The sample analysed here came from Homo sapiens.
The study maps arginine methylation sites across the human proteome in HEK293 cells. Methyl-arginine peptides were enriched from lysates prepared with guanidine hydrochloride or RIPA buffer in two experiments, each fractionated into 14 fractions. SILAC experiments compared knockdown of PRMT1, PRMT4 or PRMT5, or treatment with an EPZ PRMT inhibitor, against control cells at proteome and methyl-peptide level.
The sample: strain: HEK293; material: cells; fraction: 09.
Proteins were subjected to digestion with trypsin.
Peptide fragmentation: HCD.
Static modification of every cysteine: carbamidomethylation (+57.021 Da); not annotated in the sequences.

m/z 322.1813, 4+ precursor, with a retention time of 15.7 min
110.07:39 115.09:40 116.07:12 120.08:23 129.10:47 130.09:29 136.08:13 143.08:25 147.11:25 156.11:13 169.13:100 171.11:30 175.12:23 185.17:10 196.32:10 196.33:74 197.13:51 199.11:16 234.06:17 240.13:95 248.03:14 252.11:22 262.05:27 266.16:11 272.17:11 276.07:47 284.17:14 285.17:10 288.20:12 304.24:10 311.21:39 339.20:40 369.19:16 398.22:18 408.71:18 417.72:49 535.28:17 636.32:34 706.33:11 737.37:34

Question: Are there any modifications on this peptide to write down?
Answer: None to report.

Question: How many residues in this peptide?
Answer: 12 residues long.

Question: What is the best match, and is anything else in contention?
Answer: AAPVLPTTHNHK (very strong, 99%)

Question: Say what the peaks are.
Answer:
147.11	y1
284.17	y2
398.22	y3
535.28	y4
636.32	y5
737.37	y6
369.19	y6^2+
417.72	y7^2+
143.08	b2
240.13	b3
339.20	b4
129.10	y1-H2O
130.09	y1-NH3
266.16	y2-H2O
408.71	y7-H2O^2+
115.09	a2
311.21	a4
169.13	internal PV-CO
171.11	internal PT-CO
197.13	internal PV
199.11	internal PT
252.11	internal HN
110.07	immonium H

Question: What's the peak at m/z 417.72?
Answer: The peak at m/z 417.72 belongs to y7^2+, i.e. the last 7 residues (PTTHNHK), charge 2+.

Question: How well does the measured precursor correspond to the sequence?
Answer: The deviation from the calculated m/z of 322.1807 is +1.7 ppm.

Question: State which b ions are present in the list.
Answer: b2, b3 and b4.

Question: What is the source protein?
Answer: Tyrosine-protein kinase ABL2 (ABL2, P42684), residues 919 to 930.